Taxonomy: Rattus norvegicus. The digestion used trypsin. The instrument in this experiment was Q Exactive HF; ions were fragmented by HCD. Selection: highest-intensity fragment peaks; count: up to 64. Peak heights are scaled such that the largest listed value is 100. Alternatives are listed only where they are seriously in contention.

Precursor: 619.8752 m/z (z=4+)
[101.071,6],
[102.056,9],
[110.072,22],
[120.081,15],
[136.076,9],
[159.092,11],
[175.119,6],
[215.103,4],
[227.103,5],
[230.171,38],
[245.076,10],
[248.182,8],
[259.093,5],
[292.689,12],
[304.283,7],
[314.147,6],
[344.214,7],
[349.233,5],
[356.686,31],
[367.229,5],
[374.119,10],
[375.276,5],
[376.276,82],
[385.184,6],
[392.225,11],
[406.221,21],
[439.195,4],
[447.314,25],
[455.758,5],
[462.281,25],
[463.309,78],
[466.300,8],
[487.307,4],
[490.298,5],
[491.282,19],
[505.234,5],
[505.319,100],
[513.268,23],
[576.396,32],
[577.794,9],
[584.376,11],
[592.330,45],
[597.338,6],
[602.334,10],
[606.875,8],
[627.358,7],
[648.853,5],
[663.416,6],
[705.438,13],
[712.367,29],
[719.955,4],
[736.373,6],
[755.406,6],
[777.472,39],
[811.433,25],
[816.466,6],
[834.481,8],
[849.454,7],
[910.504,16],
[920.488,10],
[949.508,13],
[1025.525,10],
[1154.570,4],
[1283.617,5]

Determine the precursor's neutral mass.
In daltons, 2475.472, from (m/z − 1.00728) × 4.

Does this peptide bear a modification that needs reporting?
Yes, as follows: a TMT 6/10/11-plex tag on the N-terminus, a TMT 6/10/11-plex tag on K3 and a TMT 6/10/11-plex tag on K16.

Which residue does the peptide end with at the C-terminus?
Lysine (K)

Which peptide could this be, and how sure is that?
- (+229.16)-DLK(+229.16)PSNVLLDPELHAK(+229.16)	0.99

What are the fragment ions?
* 102.056 = imm(E)
* 110.072 = imm(H)
* 230.171 = intact tag
* 292.689 = y3++
* 349.233 = y4++
* 376.276 = y1+
* 447.314 = y2+
* 462.281 = y6++
* 584.376 = y3+
* 606.875 = b7++
* 663.416 = b8++
* 719.955 = b9++
* 777.472 = b10++
Probable co-eluting peptide: (+229.16)-HVMDVVDEELSK(+229.16) [z=3] - y2+ 463.309, b2+ 466.300, y3+ 576.396, b3+ 597.338, y4+ 705.438, b4+ 712.367, b5+ 811.433, y5+ 834.481, b6+ 910.504, y6+ 949.508, b8+ 1154.570, b9+ 1283.617